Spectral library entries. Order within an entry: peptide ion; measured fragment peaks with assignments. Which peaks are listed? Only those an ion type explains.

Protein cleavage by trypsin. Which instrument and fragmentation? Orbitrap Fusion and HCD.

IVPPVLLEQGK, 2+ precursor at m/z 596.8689
(129.102,294) = y1-H2O
(147.113,83) = y1
(185.165,175) = a2
(187.108,318) = y2-NH3
(332.193,92) = y3
(442.267,325) = y8++
(490.793,999) = y9++
(574.315,127) = y5
(687.407,238) = y6
(786.478,115) = y7
(883.526,348) = y8
(980.581,286) = y9
Assignment confidence: almost certain, 99%